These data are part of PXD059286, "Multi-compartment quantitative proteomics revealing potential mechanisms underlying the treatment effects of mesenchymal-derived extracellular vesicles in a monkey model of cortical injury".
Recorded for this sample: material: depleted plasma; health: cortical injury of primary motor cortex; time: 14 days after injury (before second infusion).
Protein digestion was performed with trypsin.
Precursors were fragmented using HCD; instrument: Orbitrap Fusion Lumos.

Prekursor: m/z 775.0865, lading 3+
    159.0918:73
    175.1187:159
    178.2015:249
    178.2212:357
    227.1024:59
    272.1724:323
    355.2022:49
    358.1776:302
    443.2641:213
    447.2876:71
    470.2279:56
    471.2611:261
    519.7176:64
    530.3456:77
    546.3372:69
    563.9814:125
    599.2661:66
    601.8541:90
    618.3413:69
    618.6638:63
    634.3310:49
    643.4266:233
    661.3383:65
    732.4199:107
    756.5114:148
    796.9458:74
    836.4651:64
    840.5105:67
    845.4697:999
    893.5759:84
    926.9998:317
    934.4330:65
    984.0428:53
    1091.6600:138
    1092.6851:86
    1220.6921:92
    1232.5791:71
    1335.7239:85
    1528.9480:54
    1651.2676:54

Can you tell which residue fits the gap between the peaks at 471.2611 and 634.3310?
The difference is 163.0699, which corresponds to tyrosine (Y), residue mass 163.0633.

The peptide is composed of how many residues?
Peptide length = 19 residues.

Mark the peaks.
y1+ +R (175.1187); y4+ +NIK (530.3456); y5+ +L (643.4266); y6+ +I (756.5114); y7+ +H (893.5759); y7++ (447.2876); y9+ +PT (1091.6600); y9++ (546.3372); y10+ +E (1220.6921); y11+ +D (1335.7239); y12++ +K (732.4199); y13++ +E (796.9458); y14++ +P (845.4697); y15++ +Y (926.9998); b3+ +[Gln->pyro-Glu]-QVF (358.1776); b4+ +L (471.2611); b5+ +Y (634.3310); b10+ (1232.5791); y10-H2O++ (601.8541); y14-H2O++ (836.4651); a4+ (443.2641); PE internal (227.1024); PEKD internal (470.2279); PEKDE internal (599.2661)

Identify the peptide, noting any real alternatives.
[Gln->pyro-Glu]-QVFLYPEKDEPTHILNIKR
Confidence: almost certain

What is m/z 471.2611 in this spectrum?
That's b4+ at m/z 471.2611, in other words the first 4 residues (QVFL), charge 1+.

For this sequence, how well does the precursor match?
The m/z calculates to 775.0863, so the error is +0.2 ppm.